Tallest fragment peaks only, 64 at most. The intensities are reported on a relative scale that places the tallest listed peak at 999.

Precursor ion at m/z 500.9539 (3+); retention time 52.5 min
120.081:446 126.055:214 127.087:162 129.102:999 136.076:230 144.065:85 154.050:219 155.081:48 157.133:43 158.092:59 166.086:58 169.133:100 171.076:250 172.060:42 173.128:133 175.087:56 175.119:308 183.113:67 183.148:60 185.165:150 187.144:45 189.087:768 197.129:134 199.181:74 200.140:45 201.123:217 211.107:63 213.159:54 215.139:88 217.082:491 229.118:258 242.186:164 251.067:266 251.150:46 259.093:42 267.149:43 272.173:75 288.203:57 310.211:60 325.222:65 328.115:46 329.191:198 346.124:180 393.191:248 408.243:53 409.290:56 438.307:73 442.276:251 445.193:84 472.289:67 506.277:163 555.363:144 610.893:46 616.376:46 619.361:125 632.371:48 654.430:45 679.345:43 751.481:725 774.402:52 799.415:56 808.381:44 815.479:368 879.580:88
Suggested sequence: SEEVIKPVLIAM[+15.9949]R
Confidence: 0.99
Mods: oxidation on M12
Calculated mass: 1499.8382 Da
Explained intensity: 46%
Backbone bonds with an ion: 9 of 12
Source protein: non-specific serine/threonine protein kinase (PTSG_06380, F2UCR2)
Position in protein: 384-396
Order not shown by the fragments: S1-E2, P7-V8, A11-M12
Peaks accounted for: 158.092 = y1-NH3; 175.119 = y1; 189.087 = a2; 217.082 = b2; 310.211 = internal PVL; 325.222 = internal KPV; 328.115 = b3-H2O; 329.191 = y3-CH4SO; 346.124 = b3; 393.191 = y3; 408.243 = y7++; 438.307 = internal VIKP; 442.276 = y4-CH4SO; 445.193 = b4; 472.289 = y8++; 506.277 = y4; 555.363 = y5-CH4SO; 619.361 = y5; 654.430 = y6-CH4SO; 751.481 = y7-CH4SO; 815.479 = y7; 879.580 = y8-CH4SO

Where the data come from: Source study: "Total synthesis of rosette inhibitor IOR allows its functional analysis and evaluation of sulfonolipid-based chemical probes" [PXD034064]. Proteolytic enzyme: trypsin.